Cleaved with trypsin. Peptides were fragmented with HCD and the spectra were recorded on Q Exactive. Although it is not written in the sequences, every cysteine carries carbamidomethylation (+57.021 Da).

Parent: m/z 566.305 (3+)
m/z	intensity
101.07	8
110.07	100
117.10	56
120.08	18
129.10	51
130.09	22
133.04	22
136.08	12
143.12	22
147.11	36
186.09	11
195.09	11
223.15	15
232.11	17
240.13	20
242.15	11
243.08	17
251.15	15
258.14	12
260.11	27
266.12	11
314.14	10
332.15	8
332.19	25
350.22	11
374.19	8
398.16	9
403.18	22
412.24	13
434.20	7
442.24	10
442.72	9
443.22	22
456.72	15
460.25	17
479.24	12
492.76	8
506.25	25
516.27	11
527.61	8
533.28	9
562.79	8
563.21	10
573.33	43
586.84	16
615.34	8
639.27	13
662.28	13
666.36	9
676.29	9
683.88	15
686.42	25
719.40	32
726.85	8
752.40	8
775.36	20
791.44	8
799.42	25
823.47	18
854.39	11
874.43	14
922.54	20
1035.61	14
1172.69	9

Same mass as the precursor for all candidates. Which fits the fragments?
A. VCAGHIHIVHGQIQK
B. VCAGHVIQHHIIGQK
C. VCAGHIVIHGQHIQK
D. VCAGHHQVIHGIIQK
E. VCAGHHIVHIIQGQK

Choose E, VCAGHHIVHIIQGQK.

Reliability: confident
Peaks accounted for:
mz,ion
147.11,y1
332.19,y3
460.25,y4
573.33,y5
686.42,y6
823.47,y7
412.24,y7²⁺
922.54,y8
1035.61,y9
1172.69,y10
586.84,y10²⁺
683.88,y12²⁺
719.40,y13²⁺
799.42,y14²⁺
533.28,y14³⁺
260.11,b2
662.28,b6
775.36,b7
874.43,b8
506.25,b9²⁺
562.79,b10²⁺
129.10,y1-H2O
130.09,y1-NH3
258.14,y2-NH3
442.24,y4-H2O
443.22,y4-NH3
232.11,a2
186.09,int QG
195.09,int GH
223.15,int HI-CO
242.15,int IQ
251.15,int HI
266.12,int AGH
314.14,int QGQ
350.22,int HIV
403.18,int AGHH
101.07,Imm-Q
110.07,Imm-H
133.04,Imm-C(cam)